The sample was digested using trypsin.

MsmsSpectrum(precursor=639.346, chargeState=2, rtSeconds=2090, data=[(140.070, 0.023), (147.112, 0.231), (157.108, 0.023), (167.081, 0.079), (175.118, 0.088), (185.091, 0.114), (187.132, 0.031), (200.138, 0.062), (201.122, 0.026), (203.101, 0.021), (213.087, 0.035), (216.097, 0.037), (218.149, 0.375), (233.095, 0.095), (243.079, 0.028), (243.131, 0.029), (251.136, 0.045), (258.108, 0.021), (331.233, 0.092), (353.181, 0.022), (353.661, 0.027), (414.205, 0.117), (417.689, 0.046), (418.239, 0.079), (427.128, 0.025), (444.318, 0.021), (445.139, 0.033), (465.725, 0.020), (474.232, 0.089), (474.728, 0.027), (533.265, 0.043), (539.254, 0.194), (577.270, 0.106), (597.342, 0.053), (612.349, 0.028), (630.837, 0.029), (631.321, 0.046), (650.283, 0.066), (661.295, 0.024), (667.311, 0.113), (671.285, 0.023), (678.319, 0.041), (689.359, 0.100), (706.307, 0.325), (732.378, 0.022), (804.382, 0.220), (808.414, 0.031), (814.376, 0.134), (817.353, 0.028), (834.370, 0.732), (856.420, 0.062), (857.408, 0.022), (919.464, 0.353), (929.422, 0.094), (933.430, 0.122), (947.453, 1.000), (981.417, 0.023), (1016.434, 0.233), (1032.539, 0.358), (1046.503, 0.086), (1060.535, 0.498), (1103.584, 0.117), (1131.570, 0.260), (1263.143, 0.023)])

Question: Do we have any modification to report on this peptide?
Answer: No, none to report.

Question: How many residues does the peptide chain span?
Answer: Length: 10 residues.

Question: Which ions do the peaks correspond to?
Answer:
* 147.112 = y1 +K
* 218.149 = y2 +A
* 331.233 = y3 +I
* 444.318 = y4 +L
* 414.205 = b3 +RQE
* 577.270 = b4 +Y
* 706.307 = b5 +E
* 353.661 = b5 2+
* 834.370 = b6 +Q
* 417.689 = b6 2+
* 947.453 = b7 +L
* 474.232 = b7 2+
* 1060.535 = b8 +I
* 1131.570 = b9 +A
* 200.138 = y2-H2O
* 201.122 = y2-NH3
* 817.353 = b6-NH3
* 678.319 = a5
* 919.464 = a7
* 1032.539 = a8
* 1103.584 = a9
* 630.837 = prec-NH3 2+
* 258.108 = internal-QE

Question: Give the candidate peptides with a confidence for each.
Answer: RQEYEQLIAK (0.99)

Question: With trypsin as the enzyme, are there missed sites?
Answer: 1 left uncut: after R1.